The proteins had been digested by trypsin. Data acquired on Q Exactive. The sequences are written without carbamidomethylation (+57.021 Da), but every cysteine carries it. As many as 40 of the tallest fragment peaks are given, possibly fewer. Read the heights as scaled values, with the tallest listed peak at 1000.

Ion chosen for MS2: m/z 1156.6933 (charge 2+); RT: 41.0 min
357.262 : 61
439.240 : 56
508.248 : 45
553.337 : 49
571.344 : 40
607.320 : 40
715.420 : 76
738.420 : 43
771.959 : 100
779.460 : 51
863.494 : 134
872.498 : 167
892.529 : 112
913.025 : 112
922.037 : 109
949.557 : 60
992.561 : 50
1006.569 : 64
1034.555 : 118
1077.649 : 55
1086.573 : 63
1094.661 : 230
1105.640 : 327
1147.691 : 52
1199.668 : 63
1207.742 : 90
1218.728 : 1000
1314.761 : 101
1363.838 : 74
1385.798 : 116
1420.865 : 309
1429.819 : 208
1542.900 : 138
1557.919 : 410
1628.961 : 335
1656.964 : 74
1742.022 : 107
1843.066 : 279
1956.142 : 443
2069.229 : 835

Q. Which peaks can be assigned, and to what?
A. 1094.661 is y10, 1207.742 is y11, 1363.838 is y13, 1420.865 is y14, 1557.919 is y15, 779.460 is y15++, 1628.961 is y16, 1742.022 is y17, 571.344 is b6, 892.529 is b9, 949.557 is b10, 1006.569 is b11, 1105.640 is b12, 1218.728 is b13, 1429.819 is b15, 715.420 is b15++, 1542.900 is b16, 771.959 is b16++, 1656.964 is b17, 872.498 is b18++, 1843.066 is b19, 922.037 is b19++, 1956.142 is b20, 2069.229 is b21, 1077.649 is y10-NH3, 553.337 is b6-H2O, 863.494 is b18-H2O++, 913.025 is b19-H2O++, 1147.691 is prec-H2O++

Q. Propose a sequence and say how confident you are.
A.
1. LLSGVTIAHGGVLPNINSVLLPK, probability 0.99

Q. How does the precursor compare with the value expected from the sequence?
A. By calculation the m/z is 1156.6887, which means an error of +4.0 ppm.

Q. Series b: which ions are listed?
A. b6, b9, b10, b11, b12, b13, b15, b16, b17, b18, b19, b20 and b21.